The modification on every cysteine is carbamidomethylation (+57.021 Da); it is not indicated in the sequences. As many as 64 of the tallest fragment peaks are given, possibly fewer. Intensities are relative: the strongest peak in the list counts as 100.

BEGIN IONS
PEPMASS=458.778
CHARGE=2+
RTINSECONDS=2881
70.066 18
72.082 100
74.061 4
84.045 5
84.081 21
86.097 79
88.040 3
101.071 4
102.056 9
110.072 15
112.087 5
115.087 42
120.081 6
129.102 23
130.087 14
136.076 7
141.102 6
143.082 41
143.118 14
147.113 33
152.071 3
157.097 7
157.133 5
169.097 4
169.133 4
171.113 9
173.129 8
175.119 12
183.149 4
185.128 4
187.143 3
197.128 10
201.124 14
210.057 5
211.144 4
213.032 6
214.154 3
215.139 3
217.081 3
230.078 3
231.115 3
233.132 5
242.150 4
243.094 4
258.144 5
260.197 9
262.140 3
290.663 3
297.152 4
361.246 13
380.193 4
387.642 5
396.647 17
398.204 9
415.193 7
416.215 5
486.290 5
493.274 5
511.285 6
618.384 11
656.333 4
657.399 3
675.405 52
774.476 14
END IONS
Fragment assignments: V immonium at 72.082, T immonium at 74.061, K-NH3 immonium at 84.081, L/I immonium at 86.097, a2 at 115.087, y1-H2O at 129.102, y1-NH3 at 130.087, b2 at 143.082, int AV-CO at 143.118, y1 at 147.113, int VG at 157.097, int AV at 171.113, int TV-CO at 173.129, int TI-CO at 187.143, int TI-H2O at 197.128, int TV at 201.124, a3 at 214.154, int TI at 215.139, b3 at 242.150, int GTV at 258.144, y2 at 260.197, y3 at 361.246, y6 at 618.384, y7-H2O at 657.399, y7 at 675.405, y8 at 774.476
Candidate: AAVGGTVTIK 0.99
Mods: none; Theoretical neutral mass: 915.5389 Da; Intensity explained: 70%; Cleavages seen: 6 of 9; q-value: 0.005

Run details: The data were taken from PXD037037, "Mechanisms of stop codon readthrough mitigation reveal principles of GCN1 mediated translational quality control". Species in the dataset: Caenorhabditis elegans and Homo sapiens. Peptides were generated by digestion with trypsin. Fragmentation was carried out by HCD, with Q Exactive HF as the instrument.